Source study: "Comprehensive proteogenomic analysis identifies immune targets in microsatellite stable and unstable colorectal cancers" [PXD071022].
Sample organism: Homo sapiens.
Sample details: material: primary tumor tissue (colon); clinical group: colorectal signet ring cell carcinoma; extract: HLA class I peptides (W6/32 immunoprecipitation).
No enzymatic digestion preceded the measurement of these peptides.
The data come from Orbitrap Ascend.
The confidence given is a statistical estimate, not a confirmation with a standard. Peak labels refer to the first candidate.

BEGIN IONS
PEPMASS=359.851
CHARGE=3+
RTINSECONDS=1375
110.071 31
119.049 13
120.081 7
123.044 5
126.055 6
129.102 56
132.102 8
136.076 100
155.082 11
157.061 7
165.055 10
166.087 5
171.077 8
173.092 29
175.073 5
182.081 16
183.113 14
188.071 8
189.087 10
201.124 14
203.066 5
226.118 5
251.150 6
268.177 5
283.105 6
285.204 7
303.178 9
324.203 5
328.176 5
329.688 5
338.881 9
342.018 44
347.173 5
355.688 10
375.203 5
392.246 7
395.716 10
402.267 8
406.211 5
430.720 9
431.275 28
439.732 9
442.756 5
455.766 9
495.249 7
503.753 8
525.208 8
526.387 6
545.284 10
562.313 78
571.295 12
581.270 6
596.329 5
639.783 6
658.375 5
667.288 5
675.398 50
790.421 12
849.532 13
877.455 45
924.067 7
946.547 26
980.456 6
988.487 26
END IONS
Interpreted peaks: 303.18 y_2; 431.28 y_3; 562.31 y_4; 675.40 y_5; 790.42 y_6; 395.72 y_6(2+); 877.46 y_7; 503.75 y_8(2+); 545.28 y_4-NH3; 658.38 y_5-NH3; 329.69 y_5-NH3(2+); 430.72 y_7-NH3(2+); 988.49 y_8-H2O; 173.09 a_2
Peptide matches:
* AESDIMKRQ - 99%
Observed mass: 1076.531 Da; Order not shown by the fragments: R8-Q9